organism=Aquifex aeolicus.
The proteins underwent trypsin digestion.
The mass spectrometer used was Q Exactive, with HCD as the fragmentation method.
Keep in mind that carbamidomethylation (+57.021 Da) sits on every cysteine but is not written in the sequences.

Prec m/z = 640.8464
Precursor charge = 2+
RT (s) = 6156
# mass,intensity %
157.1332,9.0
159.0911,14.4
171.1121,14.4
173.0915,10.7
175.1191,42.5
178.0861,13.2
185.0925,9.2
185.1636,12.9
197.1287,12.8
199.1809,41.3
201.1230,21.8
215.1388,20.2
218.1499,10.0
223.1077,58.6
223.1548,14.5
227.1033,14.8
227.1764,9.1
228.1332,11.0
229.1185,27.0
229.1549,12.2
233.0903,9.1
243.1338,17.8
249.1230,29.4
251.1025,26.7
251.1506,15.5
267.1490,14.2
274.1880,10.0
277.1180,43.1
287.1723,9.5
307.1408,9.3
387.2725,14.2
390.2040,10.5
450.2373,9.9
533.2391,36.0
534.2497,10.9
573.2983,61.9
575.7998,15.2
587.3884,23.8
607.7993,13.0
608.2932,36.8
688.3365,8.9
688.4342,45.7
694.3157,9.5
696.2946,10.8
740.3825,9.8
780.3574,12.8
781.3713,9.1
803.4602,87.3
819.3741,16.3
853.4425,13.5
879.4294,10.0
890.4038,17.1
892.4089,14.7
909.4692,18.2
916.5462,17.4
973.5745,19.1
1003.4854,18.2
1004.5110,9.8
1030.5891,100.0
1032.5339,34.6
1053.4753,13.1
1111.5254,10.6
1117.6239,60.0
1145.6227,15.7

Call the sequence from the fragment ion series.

Taking the precursor at m/z 640.8464 with its charge of 2+, we get a neutral mass of 1279.678 Da.

Stepping through the y ions from the C-terminus, beginning from water plus a proton (19.018):
y1 175.1191: +156.1013 = R
y2 274.1880: +99.0689 = V
y3 387.2725: +113.0845 = L/I
y5 587.3884: +200.1159 = tentatively L/I + S, or T + V, order unknown
y6 688.4342: +101.0458 = T
y7 803.4602: +115.0260 = D
y8 916.5462: +113.0860 = L/I
y9 973.5745: +57.0283 = G
y10 1030.5891: +57.0146 = G
y11 1117.6239: +87.0348 = S
Difference between MH+ and the last y ion: 163.06 = Y

The steps fix YSGGLDT[200.1159 Da]LVR, where a mass stands for residues that they leave open. I and L are not distinguished.

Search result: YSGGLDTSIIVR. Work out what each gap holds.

200.1159: SI, 200.116 by calculation
The whole peptide comes to 1279.677 Da, against 1279.678 measured.

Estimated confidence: 0.99
Assignments: 175.1191 -> y1+, 274.1880 -> y2+, 387.2725 -> y3+, 587.3884 -> y5+, 688.4342 -> y6+, 803.4602 -> y7+, 916.5462 -> y8+, 973.5745 -> y9+, 1030.5891 -> y10+, 1117.6239 -> y11+, 251.1025 -> b2+, 233.0903 -> b2-H2O+, 223.1077 -> a2+, 228.1332 -> int(GGL)